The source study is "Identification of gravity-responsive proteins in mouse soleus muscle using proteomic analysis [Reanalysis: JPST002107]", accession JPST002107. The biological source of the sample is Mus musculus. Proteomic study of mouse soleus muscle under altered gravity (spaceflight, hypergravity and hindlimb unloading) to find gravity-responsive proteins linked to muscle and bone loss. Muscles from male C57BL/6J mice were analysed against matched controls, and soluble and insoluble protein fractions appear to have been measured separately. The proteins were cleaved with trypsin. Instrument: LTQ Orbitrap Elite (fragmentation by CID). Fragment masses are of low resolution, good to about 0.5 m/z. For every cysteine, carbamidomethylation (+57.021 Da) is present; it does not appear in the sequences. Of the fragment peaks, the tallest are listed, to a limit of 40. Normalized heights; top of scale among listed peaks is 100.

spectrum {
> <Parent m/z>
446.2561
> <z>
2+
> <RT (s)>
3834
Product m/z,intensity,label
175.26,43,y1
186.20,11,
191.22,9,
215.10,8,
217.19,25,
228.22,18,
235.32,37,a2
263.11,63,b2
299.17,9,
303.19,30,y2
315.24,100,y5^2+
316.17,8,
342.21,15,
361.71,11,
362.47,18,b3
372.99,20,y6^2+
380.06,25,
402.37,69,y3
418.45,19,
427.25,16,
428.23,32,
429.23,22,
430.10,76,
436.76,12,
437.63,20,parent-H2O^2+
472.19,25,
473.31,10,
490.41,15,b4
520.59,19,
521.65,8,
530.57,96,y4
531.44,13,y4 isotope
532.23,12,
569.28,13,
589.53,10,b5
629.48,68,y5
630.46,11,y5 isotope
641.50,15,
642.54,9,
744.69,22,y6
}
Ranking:
- FDVQVKR (prob. 99%)
Formula: C40H66N12O11
Theoretical neutral mass: 890.4974 Da
Error: +0.3 ppm
Intensity explained: 60%
Cleavages seen: 6 of 6
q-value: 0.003
Neutral mass: 890.498 Da
Residues whose order the peaks leave open: none